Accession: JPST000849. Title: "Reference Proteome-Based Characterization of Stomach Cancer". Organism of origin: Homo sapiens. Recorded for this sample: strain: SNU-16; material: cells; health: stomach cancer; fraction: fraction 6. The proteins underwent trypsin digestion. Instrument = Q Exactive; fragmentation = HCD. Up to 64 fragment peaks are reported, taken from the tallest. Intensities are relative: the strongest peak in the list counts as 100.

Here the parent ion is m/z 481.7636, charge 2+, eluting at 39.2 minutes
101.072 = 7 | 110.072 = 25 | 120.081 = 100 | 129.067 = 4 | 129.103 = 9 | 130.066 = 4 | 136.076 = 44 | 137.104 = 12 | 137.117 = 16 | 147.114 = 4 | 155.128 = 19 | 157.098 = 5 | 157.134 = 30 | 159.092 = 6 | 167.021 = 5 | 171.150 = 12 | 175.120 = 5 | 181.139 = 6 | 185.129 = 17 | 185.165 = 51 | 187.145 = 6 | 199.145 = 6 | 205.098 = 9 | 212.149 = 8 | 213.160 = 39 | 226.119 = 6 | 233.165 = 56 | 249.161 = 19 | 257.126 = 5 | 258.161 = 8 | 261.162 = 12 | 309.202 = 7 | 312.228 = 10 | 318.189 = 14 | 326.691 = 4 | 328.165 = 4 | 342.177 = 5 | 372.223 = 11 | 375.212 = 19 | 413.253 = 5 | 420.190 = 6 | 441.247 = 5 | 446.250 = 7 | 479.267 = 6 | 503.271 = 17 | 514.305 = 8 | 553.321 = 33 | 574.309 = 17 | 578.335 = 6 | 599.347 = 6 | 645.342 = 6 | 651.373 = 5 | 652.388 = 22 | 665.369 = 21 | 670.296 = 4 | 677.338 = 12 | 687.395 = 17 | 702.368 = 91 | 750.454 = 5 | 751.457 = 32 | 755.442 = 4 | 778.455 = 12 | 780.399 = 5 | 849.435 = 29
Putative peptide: IFGAAGAGYK(+8.01), firm, 99%
Matched intensity: 47%
Bonds covered: 8 of 9
From protein: Inositol polyphosphate 1-phosphatase (INPP1, P49441)
Protein positions: 284-293
Protein's organism: Homo sapiens
Measured neutral mass: 961.513 Da
Assigned peaks: 155.13 is y1 +K(+8.01), 318.19 is y2 +Y, 375.21 is y3 +G, 446.25 is y4 +A, 503.27 is y5 +G, 574.31 is y6 +A, 702.37 is y8 +GA, 849.44 is y9 +F, 261.16 is b2 +IF, 645.34 is b8, 137.12 is y1-18, 233.17 is a2, 101.07 is int GA-28, 129.07 is int GA, 205.10 is int FG, 257.13 is int GAAG, 120.08 is F immonium, 136.08 is Y immonium